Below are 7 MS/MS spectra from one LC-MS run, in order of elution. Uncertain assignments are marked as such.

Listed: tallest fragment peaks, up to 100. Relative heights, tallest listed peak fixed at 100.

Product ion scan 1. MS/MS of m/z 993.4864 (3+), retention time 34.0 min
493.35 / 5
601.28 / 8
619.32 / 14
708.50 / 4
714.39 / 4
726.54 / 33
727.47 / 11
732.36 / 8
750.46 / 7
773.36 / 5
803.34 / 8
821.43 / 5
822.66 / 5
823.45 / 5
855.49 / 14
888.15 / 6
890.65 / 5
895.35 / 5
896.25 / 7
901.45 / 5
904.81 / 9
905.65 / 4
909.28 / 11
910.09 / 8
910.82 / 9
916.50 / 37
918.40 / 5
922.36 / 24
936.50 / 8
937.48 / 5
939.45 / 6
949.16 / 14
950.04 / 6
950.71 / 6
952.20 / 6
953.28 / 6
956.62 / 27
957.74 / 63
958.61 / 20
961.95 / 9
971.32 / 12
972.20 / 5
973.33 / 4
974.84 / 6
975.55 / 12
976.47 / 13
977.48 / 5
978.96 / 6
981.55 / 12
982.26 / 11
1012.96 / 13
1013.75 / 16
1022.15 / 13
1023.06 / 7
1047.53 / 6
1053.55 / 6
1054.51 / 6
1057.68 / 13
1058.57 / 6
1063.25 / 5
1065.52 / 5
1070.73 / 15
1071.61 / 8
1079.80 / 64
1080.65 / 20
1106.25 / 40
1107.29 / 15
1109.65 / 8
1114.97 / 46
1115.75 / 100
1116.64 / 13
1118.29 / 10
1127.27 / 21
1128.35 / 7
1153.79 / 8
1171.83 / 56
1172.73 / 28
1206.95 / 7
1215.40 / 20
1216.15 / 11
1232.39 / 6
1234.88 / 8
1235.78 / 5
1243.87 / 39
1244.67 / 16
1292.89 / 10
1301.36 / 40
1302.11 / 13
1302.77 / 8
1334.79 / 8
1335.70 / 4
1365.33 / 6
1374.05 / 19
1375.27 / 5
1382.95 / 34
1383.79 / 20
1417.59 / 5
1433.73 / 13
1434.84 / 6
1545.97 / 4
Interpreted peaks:
m/z 493.35: b(4)
m/z 619.32: b(6)-18
m/z 726.54: y(7)
m/z 727.47: y(7) M+1
m/z 750.46: b(7)
m/z 821.43: b(8)
m/z 855.49: y(8)
m/z 904.81: b(16)^2
m/z 909.28: y(17)^2
m/z 922.36: y(26)^3
m/z 936.50: b(9)
m/z 937.48: b(9) M+1
m/z 956.62: y(9)
m/z 957.74: y(18)^2
m/z 1022.15: y(19)^2
m/z 1047.53: b(10)-18
m/z 1057.68: y(10)
m/z 1058.57: y(10) M+1
m/z 1065.52: b(10)
m/z 1079.80: y(20)^2
m/z 1106.25: y(21)-18^2
m/z 1114.97: y(11) or y(21)^2
m/z 1118.29: b(21)-18^2
m/z 1127.27: b(21)^2
m/z 1153.79: y(12)-18
m/z 1171.83: y(12) or y(22)^2
m/z 1215.40: y(23)^2
m/z 1232.39: b(23)^2
m/z 1234.88: y(24)-18^2
m/z 1243.87: y(24)^2
m/z 1301.36: y(25)^2
m/z 1334.79: y(13)
m/z 1335.70: y(13) M+1
m/z 1382.95: y(26)^2
m/z 1545.97: b(14)
Candidate: ITYDGSIADEPHFVVM[+31.9898]GGTTEPIANALK
Probability correct: 85%
Modifications: dioxidation on M16
Molecular formula: C131H204N32O45S
Error: -0.2 ppm

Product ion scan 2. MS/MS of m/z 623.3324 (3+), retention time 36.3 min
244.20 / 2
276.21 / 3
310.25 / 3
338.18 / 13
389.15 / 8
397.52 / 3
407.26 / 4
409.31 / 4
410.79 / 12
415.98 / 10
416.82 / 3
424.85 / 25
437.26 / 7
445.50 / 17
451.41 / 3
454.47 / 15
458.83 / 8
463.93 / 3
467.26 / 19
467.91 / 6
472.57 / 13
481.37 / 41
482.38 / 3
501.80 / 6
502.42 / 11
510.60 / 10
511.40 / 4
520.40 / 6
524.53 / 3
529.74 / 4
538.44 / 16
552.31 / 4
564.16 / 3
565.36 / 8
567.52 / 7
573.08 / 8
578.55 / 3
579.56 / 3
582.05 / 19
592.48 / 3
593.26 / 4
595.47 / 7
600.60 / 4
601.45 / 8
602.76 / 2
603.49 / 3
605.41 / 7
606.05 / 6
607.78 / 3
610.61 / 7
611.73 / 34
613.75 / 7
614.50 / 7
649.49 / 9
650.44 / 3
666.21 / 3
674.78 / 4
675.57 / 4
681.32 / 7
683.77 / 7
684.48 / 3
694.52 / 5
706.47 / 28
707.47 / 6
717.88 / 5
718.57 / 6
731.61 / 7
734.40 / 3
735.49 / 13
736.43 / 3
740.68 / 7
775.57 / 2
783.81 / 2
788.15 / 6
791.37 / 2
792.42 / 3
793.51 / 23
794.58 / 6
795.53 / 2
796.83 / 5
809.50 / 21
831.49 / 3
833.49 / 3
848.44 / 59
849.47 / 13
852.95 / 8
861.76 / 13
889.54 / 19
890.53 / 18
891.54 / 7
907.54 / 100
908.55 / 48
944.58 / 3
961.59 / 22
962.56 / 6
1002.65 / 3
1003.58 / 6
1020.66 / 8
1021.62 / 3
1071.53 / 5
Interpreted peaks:
m/z 244.20: b(2)
m/z 276.21: y(2)
m/z 389.15: y(3) or b(3)-18
m/z 407.26: b(3)
m/z 424.85: b(7)^2
m/z 445.50: y(8)-18^2
m/z 454.47: y(8)^2
m/z 481.37: b(8)^2
m/z 502.42: y(4)
m/z 538.44: b(9)^2
m/z 573.08: b(10)-18^2
m/z 582.05: b(10)^2
m/z 601.45: b(11)-18^2
m/z 649.49: y(5)
m/z 650.44: y(5) M+1
m/z 706.47: y(6)
m/z 707.47: y(6) M+1
m/z 735.49: b(6)
m/z 736.43: b(6) M+1
m/z 793.51: y(7)
m/z 794.58: y(7) M+1
m/z 831.49: b(7)-17
m/z 848.44: b(7)
m/z 849.47: b(7) M+1
m/z 861.76: b(15)^2
m/z 889.54: y(8)-18
m/z 907.54: y(8)
m/z 908.55: y(8) M+1
m/z 961.59: b(8)
m/z 962.56: b(8) M+1
m/z 1020.66: y(9)
m/z 1021.62: y(9) M+1
Candidate: DKM[+31.9898]LTNLINSGFILEK
Probability correct: 90%
Modifications: dioxidation on M3
Molecular formula: C82H138N20O27S
Error: -0.4 ppm

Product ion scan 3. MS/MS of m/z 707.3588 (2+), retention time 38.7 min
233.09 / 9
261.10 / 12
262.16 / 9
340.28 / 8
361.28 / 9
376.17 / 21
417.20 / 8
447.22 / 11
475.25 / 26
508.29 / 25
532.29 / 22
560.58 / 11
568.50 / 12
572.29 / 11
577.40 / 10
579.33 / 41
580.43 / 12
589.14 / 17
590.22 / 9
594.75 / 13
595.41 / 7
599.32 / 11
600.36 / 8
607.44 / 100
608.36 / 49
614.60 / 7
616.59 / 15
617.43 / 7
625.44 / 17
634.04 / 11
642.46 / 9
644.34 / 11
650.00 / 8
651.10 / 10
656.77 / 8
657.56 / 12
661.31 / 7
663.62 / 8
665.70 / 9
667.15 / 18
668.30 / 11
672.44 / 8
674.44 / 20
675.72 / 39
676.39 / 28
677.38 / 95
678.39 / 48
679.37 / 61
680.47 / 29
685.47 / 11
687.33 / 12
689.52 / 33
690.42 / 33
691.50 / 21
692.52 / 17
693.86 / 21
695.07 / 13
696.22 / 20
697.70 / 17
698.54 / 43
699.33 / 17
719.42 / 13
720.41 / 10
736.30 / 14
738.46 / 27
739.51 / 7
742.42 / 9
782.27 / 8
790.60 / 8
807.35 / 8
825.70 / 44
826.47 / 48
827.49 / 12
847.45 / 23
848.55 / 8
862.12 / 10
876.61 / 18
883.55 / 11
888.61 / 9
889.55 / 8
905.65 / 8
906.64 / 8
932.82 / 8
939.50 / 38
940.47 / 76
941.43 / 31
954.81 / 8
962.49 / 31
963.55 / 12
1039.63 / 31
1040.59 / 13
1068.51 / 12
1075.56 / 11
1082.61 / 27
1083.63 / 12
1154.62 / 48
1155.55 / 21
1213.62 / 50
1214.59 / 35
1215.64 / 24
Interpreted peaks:
m/z 262.16: y(2)
m/z 361.28: y(3)
m/z 447.22: a(4)
m/z 475.25: b(4)
m/z 508.29: y(4)
m/z 572.29: b(5)-17
m/z 579.33: y(5)
m/z 580.43: y(5) M+1
m/z 589.14: b(5)
m/z 607.44: y(10)^2
m/z 656.77: y(11)^2
m/z 661.31: y(6)-17
m/z 678.39: y(6)
m/z 698.54: precursor-18^2
m/z 736.30: b(6)
m/z 939.50: y(8)
m/z 1082.61: y(9)
m/z 1083.63: y(9) M+1
m/z 1213.62: y(10)
m/z 1214.59: y(10) M+1
Candidate: TVME[+14.0157]NFVAFVDK
Probability correct: 90%
Modifications: methylation on E4
Molecular formula: C65H100N14O19S
Error: +1.5 ppm

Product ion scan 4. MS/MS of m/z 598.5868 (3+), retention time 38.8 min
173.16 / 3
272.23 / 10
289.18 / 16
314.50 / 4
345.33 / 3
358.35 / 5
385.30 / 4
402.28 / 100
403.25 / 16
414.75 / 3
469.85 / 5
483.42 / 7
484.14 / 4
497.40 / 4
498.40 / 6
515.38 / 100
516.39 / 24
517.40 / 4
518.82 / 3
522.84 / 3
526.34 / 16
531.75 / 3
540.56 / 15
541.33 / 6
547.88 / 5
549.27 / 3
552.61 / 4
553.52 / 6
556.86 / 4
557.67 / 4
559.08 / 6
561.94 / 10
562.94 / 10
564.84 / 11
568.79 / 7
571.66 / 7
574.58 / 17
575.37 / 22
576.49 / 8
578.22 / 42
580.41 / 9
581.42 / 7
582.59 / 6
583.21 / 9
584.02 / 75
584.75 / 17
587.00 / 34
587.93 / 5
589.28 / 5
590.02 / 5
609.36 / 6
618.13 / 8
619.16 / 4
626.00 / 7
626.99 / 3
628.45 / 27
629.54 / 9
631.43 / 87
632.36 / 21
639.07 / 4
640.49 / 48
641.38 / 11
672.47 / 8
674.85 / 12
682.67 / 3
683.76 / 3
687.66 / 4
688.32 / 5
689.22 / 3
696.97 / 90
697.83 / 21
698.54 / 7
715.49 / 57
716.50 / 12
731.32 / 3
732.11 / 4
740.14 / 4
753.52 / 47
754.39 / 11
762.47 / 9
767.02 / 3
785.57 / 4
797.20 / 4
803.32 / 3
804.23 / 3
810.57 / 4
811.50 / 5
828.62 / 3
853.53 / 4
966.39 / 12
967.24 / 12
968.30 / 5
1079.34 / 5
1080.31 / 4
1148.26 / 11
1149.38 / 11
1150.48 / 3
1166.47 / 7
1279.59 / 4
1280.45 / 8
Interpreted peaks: -
Candidate: unknown

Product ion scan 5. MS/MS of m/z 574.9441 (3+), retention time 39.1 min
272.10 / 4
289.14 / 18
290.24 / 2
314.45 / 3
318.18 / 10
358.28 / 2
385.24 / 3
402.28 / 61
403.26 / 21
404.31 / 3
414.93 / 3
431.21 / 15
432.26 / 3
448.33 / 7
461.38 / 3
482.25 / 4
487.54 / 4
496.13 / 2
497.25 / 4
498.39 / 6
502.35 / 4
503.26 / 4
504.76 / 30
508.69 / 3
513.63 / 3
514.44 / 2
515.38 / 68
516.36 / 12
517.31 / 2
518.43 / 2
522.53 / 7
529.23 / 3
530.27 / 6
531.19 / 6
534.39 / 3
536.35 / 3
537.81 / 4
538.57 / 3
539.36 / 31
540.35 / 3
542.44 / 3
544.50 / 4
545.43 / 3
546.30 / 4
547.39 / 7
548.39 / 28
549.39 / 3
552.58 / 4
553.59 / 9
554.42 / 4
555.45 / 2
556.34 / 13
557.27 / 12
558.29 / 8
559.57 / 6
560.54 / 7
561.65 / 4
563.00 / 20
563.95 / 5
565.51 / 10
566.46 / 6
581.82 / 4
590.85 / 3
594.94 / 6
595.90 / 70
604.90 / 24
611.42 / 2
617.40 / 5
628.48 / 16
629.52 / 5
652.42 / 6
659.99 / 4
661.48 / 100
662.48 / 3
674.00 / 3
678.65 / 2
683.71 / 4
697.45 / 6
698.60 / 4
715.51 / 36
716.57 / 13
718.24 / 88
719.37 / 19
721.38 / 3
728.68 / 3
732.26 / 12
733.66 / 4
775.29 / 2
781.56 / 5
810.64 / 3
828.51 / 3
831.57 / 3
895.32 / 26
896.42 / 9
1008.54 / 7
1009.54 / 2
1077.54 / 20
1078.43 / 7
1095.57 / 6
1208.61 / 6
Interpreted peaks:
m/z 289.14: y(2)
m/z 385.24: y(3)-17
m/z 402.28: y(3)
m/z 403.26: y(3) M+1
m/z 414.93: y(7)^2
m/z 504.76: b(8)^2
m/z 515.38: y(4)
m/z 516.36: y(4) M+1
m/z 539.36: b(9)-18^2
m/z 548.39: b(9)^2
m/z 595.90: b(10)-18^2
m/z 604.90: b(10)^2
m/z 611.42: y(5)-17
m/z 628.48: y(5)
m/z 629.52: y(5) M+1
m/z 659.99: y(11)^2
m/z 661.48: b(11)^2
m/z 697.45: y(6)-18
m/z 715.51: y(6)
m/z 716.57: y(6) M+1
m/z 718.24: b(12)^2
m/z 732.26: b(6)
m/z 828.51: y(7)
m/z 895.32: b(7)
m/z 896.42: b(7) M+1
m/z 1208.61: b(10)
Candidate: M[+15.9949]PC[+57.0215]T[-18.0106]EDYLSLILNR
Probability correct: 40%
Next best: M[+15.9949]PC[+57.0215]TED[-18.0106]YLSLILNR (confidence 25%); M[+15.9949]PC[+57.0215]TE[-18.0106]DYLSLILNR (confidence 20%)

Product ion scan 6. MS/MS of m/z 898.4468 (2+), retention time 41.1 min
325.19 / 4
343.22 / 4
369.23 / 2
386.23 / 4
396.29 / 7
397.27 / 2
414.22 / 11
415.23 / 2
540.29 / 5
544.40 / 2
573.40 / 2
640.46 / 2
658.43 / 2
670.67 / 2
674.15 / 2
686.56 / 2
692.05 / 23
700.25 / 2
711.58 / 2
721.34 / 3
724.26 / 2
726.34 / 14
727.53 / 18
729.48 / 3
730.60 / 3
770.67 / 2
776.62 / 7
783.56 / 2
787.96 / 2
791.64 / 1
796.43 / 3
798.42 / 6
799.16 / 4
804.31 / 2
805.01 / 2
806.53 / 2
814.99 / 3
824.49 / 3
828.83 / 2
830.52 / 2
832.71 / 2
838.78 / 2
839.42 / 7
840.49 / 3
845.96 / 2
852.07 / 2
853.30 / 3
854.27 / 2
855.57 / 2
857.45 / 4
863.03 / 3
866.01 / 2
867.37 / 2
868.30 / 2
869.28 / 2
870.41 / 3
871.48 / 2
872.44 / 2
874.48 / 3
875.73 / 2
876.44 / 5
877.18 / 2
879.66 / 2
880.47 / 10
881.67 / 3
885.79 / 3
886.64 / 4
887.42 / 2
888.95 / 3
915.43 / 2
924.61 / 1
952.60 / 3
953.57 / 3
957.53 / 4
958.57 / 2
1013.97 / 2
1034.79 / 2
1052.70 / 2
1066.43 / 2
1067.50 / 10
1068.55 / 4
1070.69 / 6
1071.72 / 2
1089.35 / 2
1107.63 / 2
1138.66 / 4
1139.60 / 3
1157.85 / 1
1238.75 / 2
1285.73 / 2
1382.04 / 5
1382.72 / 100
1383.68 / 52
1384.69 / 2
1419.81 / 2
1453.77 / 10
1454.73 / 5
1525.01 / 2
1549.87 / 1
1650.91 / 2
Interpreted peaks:
m/z 325.19: b(4)-18
m/z 343.22: b(4)
m/z 386.23: a(5)
m/z 396.29: b(5)-18
m/z 397.27: b(5)-18 M+1
m/z 414.22: b(5)
m/z 415.23: b(5) M+1
m/z 540.29: y(4)
m/z 692.05: y(11)^2
m/z 726.34: y(5)
m/z 727.53: y(12)^2
m/z 729.48: b(8)
m/z 798.42: y(14)^2
m/z 839.42: y(6)
m/z 840.49: y(6) M+1
m/z 952.60: y(7)
m/z 957.53: b(10)
m/z 958.57: b(10) M+1
m/z 1052.70: b(11)-18
m/z 1067.50: y(8)
m/z 1068.55: y(8) M+1
m/z 1070.69: b(11)
m/z 1071.72: b(11) M+1
m/z 1138.66: y(9)
m/z 1139.60: y(9) M+1
m/z 1238.75: b(12)-18
m/z 1285.73: y(10)
m/z 1382.72: y(11)
m/z 1383.68: y(11) M+1
m/z 1453.77: y(12)
m/z 1454.73: y(12) M+1
Candidate: SLAAAPFADILWM[+31.9898]ETK
Probability correct: 90%
Modifications: dioxidation on M13
Molecular formula: C82H126N18O25S
Error: -4.0 ppm

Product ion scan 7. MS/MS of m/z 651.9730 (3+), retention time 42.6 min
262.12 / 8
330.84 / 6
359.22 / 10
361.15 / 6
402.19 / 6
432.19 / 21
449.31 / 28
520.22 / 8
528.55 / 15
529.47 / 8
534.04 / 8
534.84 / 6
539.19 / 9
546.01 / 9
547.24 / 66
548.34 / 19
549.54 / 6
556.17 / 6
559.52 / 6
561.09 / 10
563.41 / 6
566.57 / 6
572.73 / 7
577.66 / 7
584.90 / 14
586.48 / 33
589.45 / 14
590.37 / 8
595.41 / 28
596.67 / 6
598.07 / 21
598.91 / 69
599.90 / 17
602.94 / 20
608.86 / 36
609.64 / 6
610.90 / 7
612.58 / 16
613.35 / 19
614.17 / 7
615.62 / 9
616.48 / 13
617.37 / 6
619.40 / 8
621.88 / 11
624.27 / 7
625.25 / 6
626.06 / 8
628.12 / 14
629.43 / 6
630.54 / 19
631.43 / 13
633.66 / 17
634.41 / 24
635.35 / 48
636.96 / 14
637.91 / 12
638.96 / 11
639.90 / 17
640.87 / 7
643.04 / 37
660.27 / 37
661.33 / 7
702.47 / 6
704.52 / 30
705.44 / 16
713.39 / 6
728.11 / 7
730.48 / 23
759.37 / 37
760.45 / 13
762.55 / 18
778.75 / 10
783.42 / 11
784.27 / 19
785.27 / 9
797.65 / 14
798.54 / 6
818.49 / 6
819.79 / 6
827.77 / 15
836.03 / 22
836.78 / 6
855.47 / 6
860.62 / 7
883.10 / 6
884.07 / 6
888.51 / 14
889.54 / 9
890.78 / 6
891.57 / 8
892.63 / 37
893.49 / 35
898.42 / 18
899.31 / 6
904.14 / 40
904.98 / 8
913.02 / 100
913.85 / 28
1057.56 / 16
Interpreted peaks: -
Candidate: not identified

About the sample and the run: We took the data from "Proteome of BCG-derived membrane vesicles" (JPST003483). This sample is of Mycobacterium tuberculosis variant bovis BCG origin. Experimental condition: strain: BCG; material: membrane vesicles; extract: SDS-PAGE in-gel tryptic digest. The enzyme used for digestion was trypsin. MS used: LTQ Orbitrap Velos Pro. Fragment masses are of low resolution, good to about 0.5 m/z.